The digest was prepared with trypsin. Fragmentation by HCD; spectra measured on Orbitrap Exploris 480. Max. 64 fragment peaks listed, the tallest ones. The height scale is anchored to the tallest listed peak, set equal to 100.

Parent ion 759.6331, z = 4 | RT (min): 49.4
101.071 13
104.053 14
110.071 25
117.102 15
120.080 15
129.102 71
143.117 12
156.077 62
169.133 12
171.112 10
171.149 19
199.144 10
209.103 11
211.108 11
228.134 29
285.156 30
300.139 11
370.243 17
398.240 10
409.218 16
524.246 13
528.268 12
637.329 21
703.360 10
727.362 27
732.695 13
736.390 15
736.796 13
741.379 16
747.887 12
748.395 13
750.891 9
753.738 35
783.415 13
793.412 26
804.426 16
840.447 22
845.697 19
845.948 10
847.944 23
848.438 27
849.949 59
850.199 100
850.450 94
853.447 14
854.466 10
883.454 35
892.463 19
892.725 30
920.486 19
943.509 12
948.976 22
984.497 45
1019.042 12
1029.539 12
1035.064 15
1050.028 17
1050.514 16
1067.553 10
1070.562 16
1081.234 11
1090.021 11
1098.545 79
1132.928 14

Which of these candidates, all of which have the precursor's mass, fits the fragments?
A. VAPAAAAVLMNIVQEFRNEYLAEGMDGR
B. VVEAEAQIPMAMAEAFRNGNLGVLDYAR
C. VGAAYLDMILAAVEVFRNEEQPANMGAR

Chosen: B (VVEAEAQIPMAMAEAFRNGNLGVLDYAR). Tally of matched b and y ions: 1 for A, 18 for B and 1 for C.

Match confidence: 99%
Ions assigned:
- 409.218: y3
- 524.246: y4
- 637.329: y5
- 736.390: y6
- 793.412: y7
- 747.887: y13(2+)
- 783.415: y14(2+)
- 847.944: y15(2+)
- 883.454: y16(2+)
- 948.976: y17(2+)
- 984.497: y18(2+)
- 1050.028: y19(2+)
- 1098.545: y20(2+)
- 732.695: y20(3+)
- 199.144: b2
- 528.268: b5
- 727.362: b7
- 840.447: b8
- 1090.021: y20-NH3(2+)
- 920.486: b9-NH3
- 1050.514: b10-H2O
- 171.149: a2
- 285.156: internal-GNL
- 300.139: internal-PMA
- 101.071: immonium Q
- 104.053: immonium M
- 120.080: immonium F
- 748.395: y13(2+) M+1
- 848.438: y15(2+) M+1